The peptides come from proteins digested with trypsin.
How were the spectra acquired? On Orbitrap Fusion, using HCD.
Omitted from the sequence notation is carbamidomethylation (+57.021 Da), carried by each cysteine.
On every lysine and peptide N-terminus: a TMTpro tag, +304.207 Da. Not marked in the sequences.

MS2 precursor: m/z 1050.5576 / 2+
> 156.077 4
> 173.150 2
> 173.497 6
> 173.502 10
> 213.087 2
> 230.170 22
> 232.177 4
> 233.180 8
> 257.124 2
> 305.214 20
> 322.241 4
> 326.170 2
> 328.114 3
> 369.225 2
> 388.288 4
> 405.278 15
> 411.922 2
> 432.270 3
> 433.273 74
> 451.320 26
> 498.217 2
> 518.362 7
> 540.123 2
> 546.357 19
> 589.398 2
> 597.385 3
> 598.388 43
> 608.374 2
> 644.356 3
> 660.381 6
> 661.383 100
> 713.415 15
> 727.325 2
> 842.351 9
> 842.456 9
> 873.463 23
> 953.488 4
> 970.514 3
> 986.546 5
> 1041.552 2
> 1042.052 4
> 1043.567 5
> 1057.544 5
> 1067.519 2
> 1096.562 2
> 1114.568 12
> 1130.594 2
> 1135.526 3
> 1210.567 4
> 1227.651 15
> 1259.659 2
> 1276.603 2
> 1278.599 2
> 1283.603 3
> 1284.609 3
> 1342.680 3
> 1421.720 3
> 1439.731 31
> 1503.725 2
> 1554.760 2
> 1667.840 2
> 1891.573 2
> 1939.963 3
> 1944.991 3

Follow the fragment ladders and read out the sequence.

With a charge of 2+, the precursor at m/z 1050.5576 amounts to 2099.101 Da as a neutral molecule.

y ions, from the C-terminus, starting at water plus a proton (19.018):
y1 451.320: +432.302 = K(+304.21)
y2 598.388: +147.068 = F
y3 713.415: +115.027 = D
y4 842.456: +129.041 = E
y5 970.514: +128.058 = Q
y6 1057.544: +87.030 = S
y7 1114.568: +57.024 = G
y8 1227.651: +113.083 = L/I
y9 1342.680: +115.029 = D
y10 1439.731: +97.051 = P
y11 1554.760: +115.029 = D
y12 1667.840: +113.080 = L/I
Gap from the last y ion to MH+: 432.27 = Q with the terminal +304.21

In the b series, reading runs from the N-terminus and begins at a proton (1.007):
b1 433.273: +432.266 = Q with the terminal +304.21
b2 546.357: +113.084 = L/I
b3 661.383: +115.026 = D
b5 873.463: +212.080 = a gap, perhaps D + P
b6 986.546: +113.083 = L/I
b7 1043.567: +57.021 = G
b8 1130.594: +87.027 = S

matched_peptide = QIDPDLGSQEDFK; calculated_mass = 2099.103 Da. The ladders do not distinguish L from I.

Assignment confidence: 99%
Explained peaks:
ion	m/z
y1	451.320
y2	598.388
y3	713.415
y4	842.456
y5	970.514
y6	1057.544
y7	1114.568
y8	1227.651
y9	1342.680
y10	1439.731
y11	1554.760
y12	1667.840
b1	433.273
b2	546.357
b3	661.383
b5	873.463
b6	986.546
b7	1043.567
b8	1130.594
y5-NH3	953.488
y7-H2O	1096.562
y10-H2O	1421.720
b3-NH3	644.356
a1	405.278
a2	518.362
p-H2O++	1041.552
p-NH3++	1042.052
internal-DP	213.087
internal-IDP	326.170
internal-DPD	328.114
whole tag	305.214